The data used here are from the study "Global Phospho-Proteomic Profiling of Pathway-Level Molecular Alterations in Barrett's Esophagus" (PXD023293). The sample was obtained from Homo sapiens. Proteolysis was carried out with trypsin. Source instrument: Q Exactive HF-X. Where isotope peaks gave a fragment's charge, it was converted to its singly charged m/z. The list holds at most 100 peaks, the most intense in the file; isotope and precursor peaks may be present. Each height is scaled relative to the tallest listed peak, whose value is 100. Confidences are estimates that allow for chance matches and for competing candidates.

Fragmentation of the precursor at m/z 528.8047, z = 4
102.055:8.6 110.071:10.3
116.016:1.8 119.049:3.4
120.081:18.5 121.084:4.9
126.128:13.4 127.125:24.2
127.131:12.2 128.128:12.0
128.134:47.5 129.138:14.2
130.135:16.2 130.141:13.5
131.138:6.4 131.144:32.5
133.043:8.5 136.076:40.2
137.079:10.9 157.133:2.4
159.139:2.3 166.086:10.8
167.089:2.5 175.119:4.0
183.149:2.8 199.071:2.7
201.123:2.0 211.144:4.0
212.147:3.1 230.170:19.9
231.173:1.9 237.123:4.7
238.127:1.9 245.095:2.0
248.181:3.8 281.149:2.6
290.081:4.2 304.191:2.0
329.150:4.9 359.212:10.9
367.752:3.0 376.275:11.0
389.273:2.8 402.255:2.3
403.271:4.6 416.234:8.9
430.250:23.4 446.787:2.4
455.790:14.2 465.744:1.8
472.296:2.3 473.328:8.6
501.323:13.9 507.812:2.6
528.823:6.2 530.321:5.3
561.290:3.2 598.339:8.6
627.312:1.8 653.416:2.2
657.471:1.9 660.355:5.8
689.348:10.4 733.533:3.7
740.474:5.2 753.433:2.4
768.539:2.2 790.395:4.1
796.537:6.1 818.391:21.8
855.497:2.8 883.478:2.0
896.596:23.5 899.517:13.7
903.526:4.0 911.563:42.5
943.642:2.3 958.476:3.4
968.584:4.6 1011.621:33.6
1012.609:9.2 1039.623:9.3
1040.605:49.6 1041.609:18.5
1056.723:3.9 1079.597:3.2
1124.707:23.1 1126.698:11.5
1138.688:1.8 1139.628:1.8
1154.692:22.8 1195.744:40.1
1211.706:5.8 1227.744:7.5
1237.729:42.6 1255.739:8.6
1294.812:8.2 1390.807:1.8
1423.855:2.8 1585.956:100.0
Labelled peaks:
376.28 → y1
733.53 → y2
896.60 → y3
1011.62 → y4
1124.71 → y5
1195.74 → y6
1294.81 → y7
1423.86 → y8
359.21 → b1
430.25 → b2
689.35 → b4
818.39 → b5
402.26 → a2
501.32 → a3
790.40 → a5
102.06 → imm. E
133.04 → imm. C(cam)
136.08 → imm. Y
230.17 → tag ion
126.13 → reporter
127.13 → reporter
127.13 → reporter
128.13 → reporter
128.13 → reporter
129.14 → reporter
130.14 → reporter
130.14 → reporter
131.14 → reporter
131.14 → reporter
137.08 → imm. Y 13C
231.17 → tag ion 13C
Rank 1: [TMT6plex]-EAVC[Carbamidomethyl]EVALDYK[TMT6plex]K[TMT6plex]
Estimated confidence: almost certain
Modifications: a TMT 6/10/11-plex tag on the N-terminus, carbamidomethylation on C4, a TMT 6/10/11-plex tag on K11 and a TMT 6/10/11-plex tag on K12; Monoisotopic mass: 2111.1905 Da; Mass error: -0.4 ppm; Explained intensity: 47%; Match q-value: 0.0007; Protein match: Spectrin beta chain, non-erythrocytic 1 (SPTBN1, Q01082); Location: 2259-2270; Neutral mass: 2111.190 Da; Order not shown by the fragments: V3-C4